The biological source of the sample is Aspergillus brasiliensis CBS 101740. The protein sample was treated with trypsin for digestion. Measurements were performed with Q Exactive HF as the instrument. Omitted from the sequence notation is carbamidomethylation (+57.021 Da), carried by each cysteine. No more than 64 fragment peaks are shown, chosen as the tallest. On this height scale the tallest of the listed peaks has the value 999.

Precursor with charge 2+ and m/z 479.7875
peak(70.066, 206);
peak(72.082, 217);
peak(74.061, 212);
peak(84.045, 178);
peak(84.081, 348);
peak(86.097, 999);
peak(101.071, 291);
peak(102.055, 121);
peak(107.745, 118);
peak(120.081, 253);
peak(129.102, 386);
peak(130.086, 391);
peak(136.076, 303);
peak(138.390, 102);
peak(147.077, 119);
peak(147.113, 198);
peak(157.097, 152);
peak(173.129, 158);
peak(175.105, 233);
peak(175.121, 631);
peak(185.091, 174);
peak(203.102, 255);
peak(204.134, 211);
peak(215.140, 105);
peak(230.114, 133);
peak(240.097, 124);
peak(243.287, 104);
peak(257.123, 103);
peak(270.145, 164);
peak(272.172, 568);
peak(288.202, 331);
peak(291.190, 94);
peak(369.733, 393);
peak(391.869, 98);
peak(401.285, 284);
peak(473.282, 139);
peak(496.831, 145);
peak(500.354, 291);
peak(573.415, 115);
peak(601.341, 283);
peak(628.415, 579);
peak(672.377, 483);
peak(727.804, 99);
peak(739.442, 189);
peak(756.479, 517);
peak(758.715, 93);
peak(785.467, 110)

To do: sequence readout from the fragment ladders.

The precursor ion at m/z 479.7875 carries charge 2+, so its neutral mass is 957.560 Da.

y series, read from the C-terminus, beginning at water plus a proton (19.018):
y1 175.121: +156.103 = R
y2 288.202: +113.081 = L/I
y3 401.285: +113.083 = L/I
y4 500.354: +99.069 = V
y5 628.415: +128.061 = Q
y6 756.479: +128.064 = Q
Gap between the last y ion and the whole peptide (MH+): 202.09 = possibly A + M, or T + T (order not shown)

Combined: (202.09 Da)QQVLLR. These steps give only the mass of each gap. Any L could be I.

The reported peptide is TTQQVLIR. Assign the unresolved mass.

202.09 Da is TT, whose residues add up to 202.095.
Whole peptide: calculated 957.561 Da, measured 957.560.

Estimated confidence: 0.99
What each peak is: 72.082: imm V, 74.061: a(1), 84.045: imm Q-NH3, 86.097: imm L/I, 101.071: imm Q, 175.105: a(2), 175.121: y(1), 185.091: b(2)-H2O, 203.102: b(2), 230.114: internal TQ, 257.123: internal QQ, 288.202: y(2), 401.285: y(3), 500.354: y(4), 628.415: y(5), 739.442: y(6)-NH3, 756.479: y(6)